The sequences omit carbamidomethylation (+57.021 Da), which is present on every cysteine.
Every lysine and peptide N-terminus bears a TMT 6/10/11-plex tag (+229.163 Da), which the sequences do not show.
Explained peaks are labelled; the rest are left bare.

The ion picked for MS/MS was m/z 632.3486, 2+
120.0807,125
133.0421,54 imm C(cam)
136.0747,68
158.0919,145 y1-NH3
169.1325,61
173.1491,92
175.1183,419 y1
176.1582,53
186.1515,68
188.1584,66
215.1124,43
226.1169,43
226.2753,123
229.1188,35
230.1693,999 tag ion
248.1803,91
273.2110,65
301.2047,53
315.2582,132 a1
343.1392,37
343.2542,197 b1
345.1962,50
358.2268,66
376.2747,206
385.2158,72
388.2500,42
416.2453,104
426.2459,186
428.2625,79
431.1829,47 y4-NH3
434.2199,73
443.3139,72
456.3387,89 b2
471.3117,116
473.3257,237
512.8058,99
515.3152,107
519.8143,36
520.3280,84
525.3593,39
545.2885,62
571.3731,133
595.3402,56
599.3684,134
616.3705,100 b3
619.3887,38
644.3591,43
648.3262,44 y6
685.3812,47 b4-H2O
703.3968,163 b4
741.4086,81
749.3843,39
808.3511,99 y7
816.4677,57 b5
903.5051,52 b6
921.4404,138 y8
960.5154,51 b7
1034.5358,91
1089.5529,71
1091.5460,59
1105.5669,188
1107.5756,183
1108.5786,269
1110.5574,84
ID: LLCSLSGER
Match confidence: 99%
Elemental formula: C50[13C]4H95N14[15N]O17S
Error: -2.3 ppm
Source protein: Protein C19orf12 (C19orf12, Q9NSK7)
Observed mass: 1262.683 Da

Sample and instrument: This sample is of Homo sapiens origin. Sample details: strain: SaOS-2; material: osteosarcoma cells; tmt mix: MST4 overexpression and empty vector control, three replicates each. The sample was digested using trypsin. Instrument: Orbitrap Fusion (fragmentation by HCD).